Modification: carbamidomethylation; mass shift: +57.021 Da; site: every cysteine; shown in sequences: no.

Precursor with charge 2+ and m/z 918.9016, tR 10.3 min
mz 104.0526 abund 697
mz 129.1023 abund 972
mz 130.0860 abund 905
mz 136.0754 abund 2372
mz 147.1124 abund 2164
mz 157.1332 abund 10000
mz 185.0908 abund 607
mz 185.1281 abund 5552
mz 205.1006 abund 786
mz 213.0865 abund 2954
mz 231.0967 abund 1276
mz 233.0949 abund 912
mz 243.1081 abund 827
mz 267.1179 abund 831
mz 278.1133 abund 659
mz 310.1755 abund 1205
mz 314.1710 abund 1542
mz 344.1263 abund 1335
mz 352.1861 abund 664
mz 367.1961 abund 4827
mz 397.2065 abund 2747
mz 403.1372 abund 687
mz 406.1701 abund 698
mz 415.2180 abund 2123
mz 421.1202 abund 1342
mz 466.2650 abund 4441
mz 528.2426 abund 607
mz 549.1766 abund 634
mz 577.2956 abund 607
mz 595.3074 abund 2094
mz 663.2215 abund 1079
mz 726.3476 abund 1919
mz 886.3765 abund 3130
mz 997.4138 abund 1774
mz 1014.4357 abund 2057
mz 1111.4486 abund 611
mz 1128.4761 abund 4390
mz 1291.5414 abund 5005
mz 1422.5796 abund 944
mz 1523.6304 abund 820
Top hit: AIETMYNQCMEVGYK (99%)
Mods: only the fixed ones | Elemental formula: C78H121N19O26S3 | Intensity explained: 94% | Bond coverage: 13 of 14 | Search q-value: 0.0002
Interpreted peaks: immonium M (104.0526); y1-H2O+ (129.1023); y1-NH3+ (130.0860); immonium Y (136.0754); y1+ (147.1124); a2+ (157.1332); b2+ (185.1281); int(TM-CO) (205.1006); int(ET-H2O) (213.0865); int(ET) (231.0967); int(TM) (233.0949); int(NQ) (243.1081); int(YN) (278.1133); y2+ (310.1755); b3+ (314.1710); y3+ (367.1961); b4-H2O+ (397.2065); int(NQC) (403.1372); int(YNQ) (406.1701); b4+ (415.2180); int(CME) (421.1202); y4+ (466.2650); b5-H2O+ (528.2426); int(QCME) (549.1766); y5-H2O+ (577.2956); y5+ (595.3074); y6+ (726.3476); y7+ (886.3765); y8-NH3+ (997.4138); y8+ (1014.4357); b9+ (1111.4486); y9+ (1128.4761); y10+ (1291.5414); y11+ (1422.5796); y12+ (1523.6304)

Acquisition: The protein sample was treated with trypsin for digestion. Instrument | Orbitrap Fusion Lumos.